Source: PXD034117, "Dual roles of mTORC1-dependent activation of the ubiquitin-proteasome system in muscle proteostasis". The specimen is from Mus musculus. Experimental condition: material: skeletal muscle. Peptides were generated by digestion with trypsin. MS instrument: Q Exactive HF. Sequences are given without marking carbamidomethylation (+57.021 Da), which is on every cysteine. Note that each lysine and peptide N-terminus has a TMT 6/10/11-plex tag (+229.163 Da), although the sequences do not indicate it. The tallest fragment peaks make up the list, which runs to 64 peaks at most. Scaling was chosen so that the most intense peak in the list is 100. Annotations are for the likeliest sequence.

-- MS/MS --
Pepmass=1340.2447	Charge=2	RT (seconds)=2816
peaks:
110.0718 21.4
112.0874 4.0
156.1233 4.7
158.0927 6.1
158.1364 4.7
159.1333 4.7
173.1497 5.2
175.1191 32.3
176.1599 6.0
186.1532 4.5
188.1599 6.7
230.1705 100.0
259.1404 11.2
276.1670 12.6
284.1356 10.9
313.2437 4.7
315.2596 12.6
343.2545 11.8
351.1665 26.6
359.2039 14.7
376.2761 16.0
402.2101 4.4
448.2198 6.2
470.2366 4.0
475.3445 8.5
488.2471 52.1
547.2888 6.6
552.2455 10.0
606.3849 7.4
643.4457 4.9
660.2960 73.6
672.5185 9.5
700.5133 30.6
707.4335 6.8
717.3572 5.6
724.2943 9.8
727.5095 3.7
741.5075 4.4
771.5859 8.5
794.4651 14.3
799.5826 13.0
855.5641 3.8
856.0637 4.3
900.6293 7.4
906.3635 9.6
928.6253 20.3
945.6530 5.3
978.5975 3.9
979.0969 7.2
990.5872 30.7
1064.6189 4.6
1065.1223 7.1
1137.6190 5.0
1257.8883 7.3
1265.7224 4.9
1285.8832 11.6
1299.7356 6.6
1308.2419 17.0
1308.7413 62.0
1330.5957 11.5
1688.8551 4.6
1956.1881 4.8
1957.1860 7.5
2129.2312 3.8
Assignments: 175.1191 y_1 +R, 276.1670 y_2 +T, 552.2455 y_4 +EM[Oxidation], 724.2943 y_6 +GD, 343.2545 b_1 +I, 700.5133 b_2 +K, 799.5826 b_3 +V, 928.6253 b_4 +E, 1285.8832 b_5 +K, 855.5641 b_9++, 1956.1881 b_11 +MD, 978.5975 b_11++, 1064.6189 b_13++ +GD, 158.0927 y_1-NH3, 259.1404 y_2-NH3, 359.2039 y_3-CH4SO, 488.2471 y_4-CH4SO, 660.2960 y_6-CH4SO, 906.3635 y_8-CH4SO, 1330.5957 y_12-CH4SO, 315.2596 a_1, 672.5185 a_2, 771.5859 a_3, 900.6293 a_4, 1257.8883 a_5, 1308.2419 prec-CH4SO++, 112.0874 immonium R-NH3, 230.1705 cleaved tag, 856.0637 b_9++ isotope, 979.0969 b_11++ isotope, 1065.1223 b_13++ isotope, 1957.1860 b_11 isotope
Peptide call: IKVEKPVVEMDGDEM[Oxidation]TR
Assignment confidence: 99%
Theoretical neutral mass: 2678.4592 Da | Share of listed intensity explained: 63% | Bonds covered: 10 of 16 | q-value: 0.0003 | Organism: Mus musculus | Measured neutral mass: 2678.475 Da